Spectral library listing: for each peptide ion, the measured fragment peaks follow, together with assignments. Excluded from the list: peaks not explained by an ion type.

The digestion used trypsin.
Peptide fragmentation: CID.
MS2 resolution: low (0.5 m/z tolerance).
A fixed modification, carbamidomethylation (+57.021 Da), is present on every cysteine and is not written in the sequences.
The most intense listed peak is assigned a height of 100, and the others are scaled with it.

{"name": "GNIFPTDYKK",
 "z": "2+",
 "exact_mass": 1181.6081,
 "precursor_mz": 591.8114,
 "MZ": [172.07, 285.26, 404.35, 415.34, 432.25, 433.26, 438.39, 506.46, 654.48, 751.45, 752.46, 898.48, 899.53, 1011.62],
 "y": [5, 12, 8, 2, 8, 2, 6, 9, 4, 100, 31, 39, 16, 4],
 "ann": ["b2", "b3", "a4", "b4-NH3", "b4", "b4 iso1", "y3", "y8++", "y5", "y6", "y6 iso1", "y7", "y7 iso1", "y8"]}
ID confidence: 99%

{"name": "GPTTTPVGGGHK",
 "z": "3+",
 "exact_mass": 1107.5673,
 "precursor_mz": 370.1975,
 "MZ": [110.21, 155.09, 228.10, 398.31, 427.47, 455.31, 456.32, 458.33, 468.91, 477.94, 554.37, 555.33, 651.47, 652.41],
 "y": [3, 15, 21, 9, 27, 85, 13, 4, 35, 100, 6, 6, 10, 3],
 "ann": ["imm(H)", "b2", "a3 or y5++", "y4", "y9++", "y5", "y5 iso1", "b5", "y10-H2O++", "y10++", "y6", "b6", "y7", "y7 iso1"]}
ID confidence: 99%

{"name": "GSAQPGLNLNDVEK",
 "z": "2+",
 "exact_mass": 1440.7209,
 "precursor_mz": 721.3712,
 "MZ": [326.24, 344.29, 375.32, 549.97, 593.34, 831.48, 832.54, 838.48, 839.44, 944.65, 945.63, 1001.57, 1002.64, 1098.63, 1099.73],
 "y": [6, 7, 2, 29, 3, 18, 4, 5, 2, 2, 1, 5, 2, 100, 46],
 "ann": ["b4-H2O", "b4", "y3", "y10++", "b7-H2O", "y7", "y7 iso1", "b9", "b9 iso1", "y8", "y8 iso1", "y9", "y9 iso1", "y10", "y10 iso1"]}
ID confidence: 90%

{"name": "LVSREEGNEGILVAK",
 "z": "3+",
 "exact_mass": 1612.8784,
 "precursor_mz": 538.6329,
 "MZ": [185.17, 213.18, 592.96, 600.41, 601.44, 692.78, 701.61, 714.50, 715.61, 729.48, 730.44, 751.13, 771.35],
 "y": [4, 3, 2, 15, 5, 19, 100, 4, 1, 3, 1, 8, 2],
 "ann": ["a2", "b2", "b11++", "y6", "y6 iso1", "y13-NH3++ or y13-H2O++", "y13++", "b6", "b6 iso1", "y7", "y7 iso1", "y14++", "b7"]}
ID confidence: 99%

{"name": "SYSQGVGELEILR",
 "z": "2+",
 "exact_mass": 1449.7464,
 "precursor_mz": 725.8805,
 "MZ": [223.09, 251.08, 288.24, 401.33, 448.21, 466.18, 505.15, 523.19, 530.26, 531.27, 591.98, 600.93, 643.42, 644.41, 772.46, 773.42, 790.43, 808.41, 811.42, 829.48, 830.50, 903.46, 928.56, 929.55, 985.56, 986.56, 1050.46, 1051.44, 1113.60, 1114.55, 1163.59, 1164.57, 1200.65, 1201.69, 1276.72],
 "y": [4, 3, 4, 7, 3, 2, 10, 3, 15, 3, 14, 15, 18, 6, 11, 4, 3, 3, 3, 100, 30, 3, 13, 4, 39, 13, 3, 2, 4, 2, 3, 2, 7, 3, 3],
 "ann": ["a2", "b2", "y2", "y3", "b4-H2O", "b4", "b5-H2O", "b5", "y4", "y4 iso1", "y11-H2O++", "y11++", "y5", "y5 iso1", "y6", "y6 iso1", "b8-H2O", "b8", "y7-H2O", "y7", "y7 iso1", "b9-H2O", "y8", "y8 iso1", "y9", "y9 iso1", "b10", "b10 iso1", "y10", "y10 iso1", "b11", "b11 iso1", "y11", "y11 iso1", "b12"]}
ID confidence: 99%

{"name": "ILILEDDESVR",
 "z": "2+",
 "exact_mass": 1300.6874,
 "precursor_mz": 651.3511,
 "MZ": [199.11, 227.18, 340.31, 361.25, 453.37, 454.35, 481.79, 490.26, 491.28, 564.35, 565.54, 697.40, 720.31, 721.40, 831.42, 849.34, 850.35, 941.51, 962.41, 963.42, 1075.51, 1076.54, 1188.62],
 "y": [12, 23, 20, 6, 7, 1, 4, 10, 1, 3, 1, 4, 43, 9, 6, 100, 24, 2, 81, 22, 60, 21, 3],
 "ann": ["a2", "b2", "b3", "y3", "b4", "b4 iso1", "y8++", "y4", "y4 iso1", "b5-H2O", "b5-H2O iso1", "b6", "y6", "y6 iso1", "y7-H2O", "y7", "y7 iso1", "b8", "y8", "y8 iso1", "y9", "y9 iso1", "y10"]}
ID confidence: 99%